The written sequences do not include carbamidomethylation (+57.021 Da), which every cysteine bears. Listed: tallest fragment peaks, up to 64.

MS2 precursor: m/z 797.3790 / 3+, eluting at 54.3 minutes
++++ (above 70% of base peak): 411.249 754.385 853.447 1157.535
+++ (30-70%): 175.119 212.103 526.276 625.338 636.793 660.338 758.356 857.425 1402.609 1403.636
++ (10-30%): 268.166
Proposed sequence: QSPNSYVVIMNGSCVEVDVHR
Probability: 99%
Mods: only the fixed ones
Formula: C100H160N30O34S2
Matched intensity: 87%
Bonds covered: 10 of 20
Measured neutral mass: 2389.115 Da
Ions assigned:
ion	m/z
y1+	175.119
y3+	411.249
y4+	526.276
y5+	625.338
y6+	754.385
y7+	853.447
y10+	1157.535
y12+	1402.609
y13++	758.356
y15++	857.425
internal PN	212.103
internal PNSYVV	660.338

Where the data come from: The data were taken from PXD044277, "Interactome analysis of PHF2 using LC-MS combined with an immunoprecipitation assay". The sample was prepared from Homo sapiens. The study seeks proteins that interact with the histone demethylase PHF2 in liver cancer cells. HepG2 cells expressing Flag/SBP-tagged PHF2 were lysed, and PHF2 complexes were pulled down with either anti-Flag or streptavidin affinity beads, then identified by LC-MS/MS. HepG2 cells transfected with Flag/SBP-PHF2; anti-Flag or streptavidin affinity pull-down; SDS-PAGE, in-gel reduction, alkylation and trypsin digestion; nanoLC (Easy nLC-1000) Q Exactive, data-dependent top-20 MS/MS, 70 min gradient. Sample details: strain: HepG2; material: cells; genotype: overexpression of Flag/SBP-tagged PHF2; extract: streptavidin affinity pull-down; treatment: bait: Flag/SBP-PHF2. Digestion was done with trypsin. The fragmentation method was HCD, and the measurements were made on Q Exactive.